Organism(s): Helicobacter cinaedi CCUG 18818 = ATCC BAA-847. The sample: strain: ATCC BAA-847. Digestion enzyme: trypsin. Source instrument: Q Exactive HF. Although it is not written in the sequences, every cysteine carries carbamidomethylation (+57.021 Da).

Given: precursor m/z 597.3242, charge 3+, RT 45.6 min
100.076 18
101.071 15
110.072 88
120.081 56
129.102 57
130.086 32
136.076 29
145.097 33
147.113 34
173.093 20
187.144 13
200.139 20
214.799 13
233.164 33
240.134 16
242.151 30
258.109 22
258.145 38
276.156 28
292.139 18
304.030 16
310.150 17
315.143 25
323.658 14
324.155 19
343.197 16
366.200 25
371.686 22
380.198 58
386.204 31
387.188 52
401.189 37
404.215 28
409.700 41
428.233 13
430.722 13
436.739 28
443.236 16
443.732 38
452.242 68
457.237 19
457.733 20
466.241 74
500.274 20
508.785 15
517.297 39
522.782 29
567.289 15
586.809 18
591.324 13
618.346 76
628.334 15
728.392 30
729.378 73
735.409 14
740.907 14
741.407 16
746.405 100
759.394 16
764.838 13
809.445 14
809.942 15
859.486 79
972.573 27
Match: ATHKEHNLLQTLQEK [near certain]
Modifications: none | Chemical formula: C77H128N24O25 | Calculated mass: 1788.9482 Da | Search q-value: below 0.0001 | From protein: site-specific DNA-methyltransferase (adenine-specific) (HCBAA847_2191, A0AAI8MQA0) | Protein positions: 4-18 | Organism: Helicobacter cinaedi
Matched peaks:
| m/z | ion |
|---|---|
| 101.071 | Q immonium |
| 110.072 | H immonium |
| 129.102 | y1-H2O |
| 130.086 | y1-NH3 |
| 145.097 | a2 |
| 147.113 | y1 |
| 173.093 | b2 |
| 242.151 | LQ internal |
| 258.109 | QE internal |
| 258.145 | y2-H2O |
| 276.156 | y2 |
| 292.139 | b3-H2O |
| 310.150 | b3 |
| 343.197 | LQT internal |
| 386.204 | y3-H2O |
| 387.188 | y3-NH3 |
| 401.189 | b7-NH3(2+) |
| 404.215 | y3 |
| 409.700 | b7(2+) |
| 457.237 | b8-H2O(2+) |
| 457.733 | b8-NH3(2+) |
| 466.241 | b8(2+) |
| 500.274 | y4-NH3 |
| 517.297 | y4 |
| 522.782 | b9(2+) |
| 567.289 | b5 |
| 586.809 | b10(2+) |
| 591.324 | parent-H2O(3+) |
| 618.346 | y5 |
| 628.334 | b11-H2O(2+) |
| 728.392 | y6-H2O |
| 729.378 | y6-NH3 |
| 740.907 | y12(2+) |
| 741.407 | y12(2+) isotope |
| 746.405 | y6 |
| 809.445 | y13(2+) |
| 809.942 | y13(2+) isotope |
| 859.486 | y7 |
| 972.573 | y8 |